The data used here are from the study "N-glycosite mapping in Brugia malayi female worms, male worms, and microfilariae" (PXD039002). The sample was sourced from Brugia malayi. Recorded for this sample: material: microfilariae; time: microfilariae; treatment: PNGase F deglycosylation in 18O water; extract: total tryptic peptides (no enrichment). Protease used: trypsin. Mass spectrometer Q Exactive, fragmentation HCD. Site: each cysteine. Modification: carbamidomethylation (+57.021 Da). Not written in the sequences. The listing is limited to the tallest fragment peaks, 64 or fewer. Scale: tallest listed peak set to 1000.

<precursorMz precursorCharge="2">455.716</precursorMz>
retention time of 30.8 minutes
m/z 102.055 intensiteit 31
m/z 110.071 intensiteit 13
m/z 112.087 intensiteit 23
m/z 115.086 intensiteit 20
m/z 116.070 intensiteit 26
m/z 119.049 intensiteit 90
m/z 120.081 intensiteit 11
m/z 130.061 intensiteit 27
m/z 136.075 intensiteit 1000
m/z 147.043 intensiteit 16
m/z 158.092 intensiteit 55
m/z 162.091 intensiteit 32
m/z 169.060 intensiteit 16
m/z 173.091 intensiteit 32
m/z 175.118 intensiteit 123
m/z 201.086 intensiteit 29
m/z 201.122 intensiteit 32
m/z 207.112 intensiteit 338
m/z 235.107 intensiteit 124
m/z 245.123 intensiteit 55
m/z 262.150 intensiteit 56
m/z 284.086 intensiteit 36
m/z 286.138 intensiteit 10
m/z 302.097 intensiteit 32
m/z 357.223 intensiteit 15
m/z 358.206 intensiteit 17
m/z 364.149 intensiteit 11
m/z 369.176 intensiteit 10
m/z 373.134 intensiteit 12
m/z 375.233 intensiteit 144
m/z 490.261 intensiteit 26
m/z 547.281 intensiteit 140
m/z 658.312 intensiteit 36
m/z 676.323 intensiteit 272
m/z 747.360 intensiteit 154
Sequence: YAEGDLSR - 0.99
Formula: C38H59N11O15
Intensity explained: 91%
Bond coverage: 7 of 7
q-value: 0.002
Precursor neutral mass: 909.417 Da
Stretches of unproven order: none
Fragment annotation:
102.055	imm E
112.087	imm R-NH3
136.075	imm Y
158.092	y1-NH3
173.091	internal AE-CO
175.118	y1
201.086	internal AE
201.122	internal LS
207.112	a2
235.107	b2
245.123	y2-NH3
262.150	y2
284.086	internal EGD-H2O
286.138	internal GDL
302.097	internal EGD
357.223	y3-H2O
358.206	y3-NH3
364.149	b3
373.134	internal AEGD
375.233	y3
490.261	y4
547.281	y5
658.312	y6-H2O
676.323	y6
747.360	y7